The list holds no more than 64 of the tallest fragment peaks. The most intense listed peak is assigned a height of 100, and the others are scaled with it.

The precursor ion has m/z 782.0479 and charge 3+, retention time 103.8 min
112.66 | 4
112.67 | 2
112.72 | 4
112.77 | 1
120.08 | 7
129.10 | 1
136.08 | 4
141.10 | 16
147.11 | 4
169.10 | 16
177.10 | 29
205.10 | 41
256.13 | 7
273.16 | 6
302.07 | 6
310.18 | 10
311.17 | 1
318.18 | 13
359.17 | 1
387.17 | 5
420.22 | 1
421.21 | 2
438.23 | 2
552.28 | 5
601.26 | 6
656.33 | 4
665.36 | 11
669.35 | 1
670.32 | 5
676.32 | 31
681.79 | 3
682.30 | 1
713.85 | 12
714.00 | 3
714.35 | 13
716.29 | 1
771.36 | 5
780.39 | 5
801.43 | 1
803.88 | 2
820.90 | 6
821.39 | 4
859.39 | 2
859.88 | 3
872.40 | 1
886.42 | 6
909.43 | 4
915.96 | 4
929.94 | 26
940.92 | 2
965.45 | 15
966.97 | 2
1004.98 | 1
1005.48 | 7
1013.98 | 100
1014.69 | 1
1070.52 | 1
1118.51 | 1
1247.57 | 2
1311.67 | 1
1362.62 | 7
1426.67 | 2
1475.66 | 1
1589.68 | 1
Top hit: GFIPASMVDDRFVEDLNQYK (very strong)
Modifications: none
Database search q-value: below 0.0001
Precursor neutral mass: 2343.122 Da
Marked peaks: 120.08 [immonium F], 129.10 [y1-H2O], 136.08 [immonium Y], 141.10 [internal PA-CO], 147.11 [y1], 169.10 [internal PA], 177.10 [a2], 205.10 [b2], 256.13 [internal PAS], 310.18 [y2], 318.18 [b3], 387.17 [internal PASM], 420.22 [y3-H2O], 421.21 [y3-NH3], 438.23 [y3], 552.28 [y4], 601.26 [internal PASMVD], 656.33 [y10++], 665.36 [y5], 676.32 [y17+++], 713.85 [y11++], 714.35 [y11++ 13C], 771.36 [y12++], 780.39 [y6], 820.90 [y13++], 886.42 [y14++], 909.43 [y7], 929.94 [y15++], 965.45 [y16++], 1004.98 [y17-H2O++], 1005.48 [y17-NH3++], 1013.98 [y17++], 1070.52 [y18++], 1311.67 [y10]

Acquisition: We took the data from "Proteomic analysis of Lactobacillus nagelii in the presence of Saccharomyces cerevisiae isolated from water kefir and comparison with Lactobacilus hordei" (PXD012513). The sample: organism: Liquorilactobacillus hordei; strain: TMW 1.1822; material: whole culture cells; treatment: none (single culture); time: 10 hour; medium: water kefir medium. The peptides result from digestion with trypsin. Recorded with HCD fragmentation (instrument: Q Exactive HF).